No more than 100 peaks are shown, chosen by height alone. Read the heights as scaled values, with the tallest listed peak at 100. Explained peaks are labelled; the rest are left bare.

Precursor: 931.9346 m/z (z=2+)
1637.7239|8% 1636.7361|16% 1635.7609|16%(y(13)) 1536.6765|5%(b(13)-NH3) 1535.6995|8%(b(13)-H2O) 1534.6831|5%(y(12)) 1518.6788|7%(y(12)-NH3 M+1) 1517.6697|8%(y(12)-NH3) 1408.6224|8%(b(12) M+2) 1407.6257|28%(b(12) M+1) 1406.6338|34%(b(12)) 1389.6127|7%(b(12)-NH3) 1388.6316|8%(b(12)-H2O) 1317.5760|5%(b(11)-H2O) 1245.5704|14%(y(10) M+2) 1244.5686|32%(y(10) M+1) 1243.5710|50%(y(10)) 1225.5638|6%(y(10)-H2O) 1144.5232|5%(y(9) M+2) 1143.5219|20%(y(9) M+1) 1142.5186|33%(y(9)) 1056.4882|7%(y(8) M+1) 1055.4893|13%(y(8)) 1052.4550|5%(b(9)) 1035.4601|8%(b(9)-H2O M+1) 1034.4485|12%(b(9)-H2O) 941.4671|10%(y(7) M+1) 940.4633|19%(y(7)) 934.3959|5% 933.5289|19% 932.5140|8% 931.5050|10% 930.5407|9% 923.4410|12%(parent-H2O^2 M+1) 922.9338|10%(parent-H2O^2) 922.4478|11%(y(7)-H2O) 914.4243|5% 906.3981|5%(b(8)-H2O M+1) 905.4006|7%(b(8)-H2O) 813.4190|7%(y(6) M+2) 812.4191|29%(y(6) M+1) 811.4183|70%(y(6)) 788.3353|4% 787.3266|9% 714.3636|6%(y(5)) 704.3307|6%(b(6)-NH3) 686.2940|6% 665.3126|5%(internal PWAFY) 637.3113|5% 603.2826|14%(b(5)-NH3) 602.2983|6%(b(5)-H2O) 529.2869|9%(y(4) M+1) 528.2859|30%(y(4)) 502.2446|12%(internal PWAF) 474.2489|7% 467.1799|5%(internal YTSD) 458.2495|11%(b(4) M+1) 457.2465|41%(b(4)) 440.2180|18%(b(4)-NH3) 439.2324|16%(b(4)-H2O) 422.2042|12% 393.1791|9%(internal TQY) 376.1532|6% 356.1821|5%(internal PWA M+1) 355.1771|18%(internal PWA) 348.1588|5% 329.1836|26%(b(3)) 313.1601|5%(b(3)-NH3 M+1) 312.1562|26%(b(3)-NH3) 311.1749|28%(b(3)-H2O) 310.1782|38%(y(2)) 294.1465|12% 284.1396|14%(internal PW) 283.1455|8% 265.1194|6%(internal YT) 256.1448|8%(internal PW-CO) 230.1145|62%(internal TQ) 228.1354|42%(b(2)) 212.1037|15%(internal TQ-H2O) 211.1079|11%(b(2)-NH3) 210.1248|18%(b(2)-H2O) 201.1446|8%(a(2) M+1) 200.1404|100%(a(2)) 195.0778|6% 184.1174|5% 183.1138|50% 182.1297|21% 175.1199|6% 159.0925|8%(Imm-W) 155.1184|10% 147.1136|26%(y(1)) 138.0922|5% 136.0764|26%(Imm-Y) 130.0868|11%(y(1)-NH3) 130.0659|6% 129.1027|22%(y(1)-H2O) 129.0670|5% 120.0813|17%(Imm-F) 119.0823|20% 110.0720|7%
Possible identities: {"QVTQYTSDEPWAFYK": "99%"}
Molecular formula: C87H119N19O27
Monoisotopic mass: 1861.8523 Da
Explained intensity: 81%
Backbone bonds with an ion: 13 of 14
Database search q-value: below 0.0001
Residues the ladder does not order: Q1-V2

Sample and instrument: Proteins were digested with trypsin. The data were collected using HCD fragmentation.